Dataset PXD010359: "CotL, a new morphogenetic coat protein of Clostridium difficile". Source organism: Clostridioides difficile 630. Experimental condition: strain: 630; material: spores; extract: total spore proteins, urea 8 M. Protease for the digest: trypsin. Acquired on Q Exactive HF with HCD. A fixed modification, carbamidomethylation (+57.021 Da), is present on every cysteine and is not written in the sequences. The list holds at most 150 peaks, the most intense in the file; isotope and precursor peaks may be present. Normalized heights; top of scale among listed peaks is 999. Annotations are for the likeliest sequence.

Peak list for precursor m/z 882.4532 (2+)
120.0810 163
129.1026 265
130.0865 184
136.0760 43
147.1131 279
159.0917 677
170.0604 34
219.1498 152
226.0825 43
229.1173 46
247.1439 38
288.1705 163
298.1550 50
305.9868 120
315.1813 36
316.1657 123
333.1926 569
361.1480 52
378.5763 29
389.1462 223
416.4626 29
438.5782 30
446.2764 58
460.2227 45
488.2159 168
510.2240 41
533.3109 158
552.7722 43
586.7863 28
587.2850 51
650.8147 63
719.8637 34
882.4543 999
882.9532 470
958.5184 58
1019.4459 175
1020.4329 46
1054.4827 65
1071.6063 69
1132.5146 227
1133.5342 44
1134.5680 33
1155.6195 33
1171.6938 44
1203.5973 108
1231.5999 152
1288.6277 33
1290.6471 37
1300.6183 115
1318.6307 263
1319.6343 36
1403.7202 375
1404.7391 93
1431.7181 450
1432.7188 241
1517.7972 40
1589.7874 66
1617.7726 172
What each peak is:
F immonium: 120.0810
y_1-H2O: 129.1026
y_1-NH3: 130.0865
y_1: 147.1131
W immonium: 159.0917
a_2: 219.1498
b_2: 247.1439
y_2-H2O: 315.1813
y_2-NH3: 316.1657
y_2: 333.1926
y_3: 446.2764
b_8²⁺: 510.2240
y_4: 533.3109
b_11-H2O²⁺: 650.8147
precursor²⁺: 882.4543
precursor²⁺ iso1: 882.9532
b_8: 1019.4459
b_9: 1132.5146
a_10: 1203.5973
b_10: 1231.5999
b_11-H2O: 1300.6183
b_11: 1318.6307
b_11 iso1: 1319.6343
a_12: 1403.7202
b_12: 1431.7181
b_12 iso1: 1432.7188
b_13: 1617.7726
Proposed sequence: FVDENREEIVSLWK (prob. 0.99)
Molecular formula: C80H122N20O25
Explained intensity: 78%
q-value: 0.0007
Protein's organism: Clostridioides difficile
Order taken from the database: F1-V2, D3-E8